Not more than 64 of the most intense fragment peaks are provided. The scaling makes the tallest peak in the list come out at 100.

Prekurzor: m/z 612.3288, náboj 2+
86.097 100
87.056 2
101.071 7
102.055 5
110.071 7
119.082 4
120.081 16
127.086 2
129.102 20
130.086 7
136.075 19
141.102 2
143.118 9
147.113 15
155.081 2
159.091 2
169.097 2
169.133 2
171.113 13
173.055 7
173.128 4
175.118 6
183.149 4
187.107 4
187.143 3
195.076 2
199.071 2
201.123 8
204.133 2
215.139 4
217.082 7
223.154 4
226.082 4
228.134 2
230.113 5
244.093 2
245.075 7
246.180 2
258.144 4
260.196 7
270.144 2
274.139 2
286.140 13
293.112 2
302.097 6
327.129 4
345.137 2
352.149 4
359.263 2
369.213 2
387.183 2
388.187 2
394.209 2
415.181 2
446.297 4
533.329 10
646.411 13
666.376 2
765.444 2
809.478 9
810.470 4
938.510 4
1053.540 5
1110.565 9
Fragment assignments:
147.113: y1
260.196: y2
359.263: y3
446.297: y4
533.329: y5
646.411: y6
809.478: y7
938.510: y8
1053.540: y9
1110.565: y10
171.113: b2
286.140: b3
415.181: b4
129.102: y1-H2O
130.086: y1-NH3
143.118: a2
258.144: a3
169.097: internal-SV-H2O
173.055: internal-GD
173.128: internal-LS-CO
187.107: internal-SV
201.123: internal-LS
217.082: internal-DE-CO
245.075: internal-DE
274.139: internal-SSV
293.112: internal-EY
302.097: internal-GDE
86.097: immonium L/I
102.055: immonium E
136.075: immonium Y
Possible peptides:
1. LGDEYLSSVIK (0.99)
Mods: none; Calculated mass: 1222.6445 Da; Share of listed intensity explained: 74%; Backbone bonds with an ion: 10 of 10; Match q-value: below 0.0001; Observed mass: 1222.643 Da; Order not fixed by the main ion series: none

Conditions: Peptides were generated by digestion with trypsin. Measurements were performed with Q Exactive as the instrument.